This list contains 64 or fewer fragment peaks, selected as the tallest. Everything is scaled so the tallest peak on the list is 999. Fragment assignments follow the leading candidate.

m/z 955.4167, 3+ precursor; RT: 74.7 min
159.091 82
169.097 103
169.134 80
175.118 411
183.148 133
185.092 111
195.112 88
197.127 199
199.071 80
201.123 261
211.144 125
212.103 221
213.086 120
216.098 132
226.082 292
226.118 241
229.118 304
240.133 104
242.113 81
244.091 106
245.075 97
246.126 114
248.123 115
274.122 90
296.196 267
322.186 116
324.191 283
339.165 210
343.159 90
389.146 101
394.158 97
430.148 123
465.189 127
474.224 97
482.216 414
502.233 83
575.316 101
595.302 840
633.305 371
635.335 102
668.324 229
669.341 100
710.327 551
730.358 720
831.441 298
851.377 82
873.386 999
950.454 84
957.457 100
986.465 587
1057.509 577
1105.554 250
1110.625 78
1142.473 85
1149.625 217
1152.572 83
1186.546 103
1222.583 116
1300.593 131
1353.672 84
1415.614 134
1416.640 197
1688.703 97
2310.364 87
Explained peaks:
m/z 175.118: y1+
m/z 197.127: a2+
m/z 201.123: internal-VE-CO
m/z 216.098: internal-NT
m/z 226.082: internal-EN-H2O
m/z 229.118: internal-VE
m/z 244.091: internal-EN
m/z 245.075: internal-DE
m/z 246.126: internal-C[Carbamidomethyl]I-CO
m/z 274.122: internal-C[Carbamidomethyl]I
m/z 296.196: a3+
m/z 322.186: y2+
m/z 324.191: b3+
m/z 343.159: internal-VEN
m/z 389.146: internal-C[Carbamidomethyl]ID
m/z 394.158: internal-ETY
m/z 465.189: y3-NH3+
m/z 482.216: y3+
m/z 595.302: y4+
m/z 668.324: b6+
m/z 710.327: y5+
m/z 873.386: y6+
m/z 986.465: y7+
m/z 1057.509: y8+
m/z 1186.546: y9+
m/z 1300.593: y10+
m/z 1415.614: y11+
Interpretation: [Gln->pyro-Glu]-QLVENTDETYC[Carbamidomethyl]IDNEALYDIC[Carbamidomethyl]FR (prob. 0.99)
Modified residues: cyclisation to pyroglutamate on the N-terminus, carbamidomethylation on C11 and carbamidomethylation on C21
Elemental formula: C123H182N30O45S2
Monoisotopic mass: 2863.2317 Da
Mass error: -1.2 ppm
Bond coverage: 13 of 22
Precursor neutral mass: 2863.228 Da

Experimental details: The sample is from Homo sapiens. Proteogenomic study of the HEK-293 human cell line that searched shotgun proteome data against a customised database built from exome data to find coding genomic variants at the proteome level. The runs are HEK-293 lysate digests, mostly a fractionated series with repeat injections, plus a few unfractionated runs. Fragmentation | HCD.